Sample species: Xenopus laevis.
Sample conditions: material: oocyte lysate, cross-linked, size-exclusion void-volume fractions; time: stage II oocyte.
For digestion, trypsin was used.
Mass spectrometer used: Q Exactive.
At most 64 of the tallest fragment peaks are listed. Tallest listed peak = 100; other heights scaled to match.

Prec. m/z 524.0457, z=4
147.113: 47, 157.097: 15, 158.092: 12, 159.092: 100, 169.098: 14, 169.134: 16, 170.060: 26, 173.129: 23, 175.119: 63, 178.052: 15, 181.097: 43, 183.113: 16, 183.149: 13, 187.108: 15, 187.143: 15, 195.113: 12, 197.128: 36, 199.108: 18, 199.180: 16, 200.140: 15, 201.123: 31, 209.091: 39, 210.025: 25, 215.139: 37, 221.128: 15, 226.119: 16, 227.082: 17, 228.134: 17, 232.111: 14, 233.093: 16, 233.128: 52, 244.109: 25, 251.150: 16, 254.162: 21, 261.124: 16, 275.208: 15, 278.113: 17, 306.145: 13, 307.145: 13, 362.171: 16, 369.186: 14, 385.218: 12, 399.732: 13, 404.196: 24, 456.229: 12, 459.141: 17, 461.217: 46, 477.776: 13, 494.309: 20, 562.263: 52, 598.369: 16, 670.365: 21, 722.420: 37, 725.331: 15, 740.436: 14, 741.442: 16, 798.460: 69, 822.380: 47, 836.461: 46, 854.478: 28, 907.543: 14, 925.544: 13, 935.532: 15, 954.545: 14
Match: EIIRLDNVWGVGGGQRPVK
Reliability: 90%
Chemical formula: C93H153N29O26
Mass error: -0.2 ppm
Share of listed intensity explained: 31%
Backbone bonds with an ion: 6 of 18
Stretches of unproven order: E1-D6, V8-W9, G10-V11, G13-V18
Annotated peaks: y1 147.113; imm W 159.092; a2 215.139; internal RLD 385.218; y8++ 399.732; y10++ 477.776; b4-H2O 494.309; b6-H2O 722.420; b6 740.436; y7 741.442; y8 798.460; b7-H2O 836.461; b7 854.478; b8-H2O 935.532; y10 954.545